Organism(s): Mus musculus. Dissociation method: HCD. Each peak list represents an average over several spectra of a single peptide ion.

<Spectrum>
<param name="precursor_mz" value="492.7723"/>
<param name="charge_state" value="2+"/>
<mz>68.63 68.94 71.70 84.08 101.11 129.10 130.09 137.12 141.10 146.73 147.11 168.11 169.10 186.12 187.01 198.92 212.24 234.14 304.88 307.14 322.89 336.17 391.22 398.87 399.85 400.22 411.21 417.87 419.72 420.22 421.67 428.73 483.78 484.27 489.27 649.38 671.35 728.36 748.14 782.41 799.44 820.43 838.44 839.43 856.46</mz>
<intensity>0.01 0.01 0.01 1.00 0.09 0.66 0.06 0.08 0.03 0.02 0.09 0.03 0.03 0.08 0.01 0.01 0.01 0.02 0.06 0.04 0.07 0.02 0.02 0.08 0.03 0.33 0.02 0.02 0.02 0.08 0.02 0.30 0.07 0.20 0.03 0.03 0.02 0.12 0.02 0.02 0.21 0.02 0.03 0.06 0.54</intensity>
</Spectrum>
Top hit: KKGHNWSK
Probability correct: 99%
Modified residues: none
Chemical formula: C44H69N15O11
Calculated monoisotopic mass: 983.5301 Da
Matched intensity: 72%
Stretches of unproven order: H4-N5
Fragment assignments: {"147.11": "y1", "234.14": "y2", "420.22": "y3", "671.35": "y5", "336.17": "y5^2+", "728.36": "y6", "856.46": "y7", "428.73": "y7^2+", "838.44": "b7", "419.72": "b7^2+", "129.10": "y1-H2O", "130.09": "y1-NH3", "839.43": "y7-NH3", "820.43": "b7-H2O", "411.21": "b7-NH3^2+", "101.11": "a1", "483.78": "precursor-H2O^2+", "484.27": "precursor-NH3^2+", "84.08": "immonium K-NH3"}